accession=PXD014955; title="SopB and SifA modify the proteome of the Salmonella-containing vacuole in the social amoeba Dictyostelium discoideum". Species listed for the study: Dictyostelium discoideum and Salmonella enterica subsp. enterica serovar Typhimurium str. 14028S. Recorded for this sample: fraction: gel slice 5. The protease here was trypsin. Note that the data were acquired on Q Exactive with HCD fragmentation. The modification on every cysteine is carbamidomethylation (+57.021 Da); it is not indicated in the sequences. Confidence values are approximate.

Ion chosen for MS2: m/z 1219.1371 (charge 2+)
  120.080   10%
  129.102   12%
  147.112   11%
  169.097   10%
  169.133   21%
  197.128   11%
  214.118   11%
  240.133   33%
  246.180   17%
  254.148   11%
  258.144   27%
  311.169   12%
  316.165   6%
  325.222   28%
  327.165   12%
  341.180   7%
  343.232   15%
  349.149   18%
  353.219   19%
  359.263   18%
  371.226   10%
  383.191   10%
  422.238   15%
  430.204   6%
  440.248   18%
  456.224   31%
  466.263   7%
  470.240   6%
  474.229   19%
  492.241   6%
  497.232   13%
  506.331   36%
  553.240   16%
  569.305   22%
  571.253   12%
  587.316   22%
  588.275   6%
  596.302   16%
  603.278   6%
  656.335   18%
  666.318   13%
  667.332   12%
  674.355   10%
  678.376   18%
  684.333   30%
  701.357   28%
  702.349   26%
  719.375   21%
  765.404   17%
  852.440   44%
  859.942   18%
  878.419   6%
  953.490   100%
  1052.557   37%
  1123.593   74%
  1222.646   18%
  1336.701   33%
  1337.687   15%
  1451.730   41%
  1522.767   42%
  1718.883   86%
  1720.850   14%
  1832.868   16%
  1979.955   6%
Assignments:
ion	m/z
y9+	953.490
y17+	1718.883
y11+	1123.593
y8+	852.440
y15+	1522.767
y14+	1451.730
y10+	1052.557
y4+	506.331
b3-H2O+	240.133
y13+	1336.701
b7-H2O+	701.357
b3+	258.144
b6-H2O+	587.316
internal-PV-CO	169.133
b7+	719.375
b4-H2O+	353.219
internal-SFN	349.149
y6+	678.376
y17++	859.942
y3+	359.263
b5-H2O+	440.248
y2+	246.180
y7+	765.404
internal-PVADNV	596.302
a4+	343.232
internal-PVADN	497.232
internal-NPV	311.169
a2+	129.102
y1+	147.112
internal-NV	214.118
internal-PV	197.128
internal-PVAD	383.191
b4+	371.226
immonium F	120.080
Suggested sequence: VGTISFNPVADNVAVTSSGDFLVK (confidence 99%)
Theoretical neutral mass: 2436.2537 Da
Mass error: +2.5 ppm
Matched intensity: 69%
From protein: Coronin-A (corA, P27133)
Residues: 132-155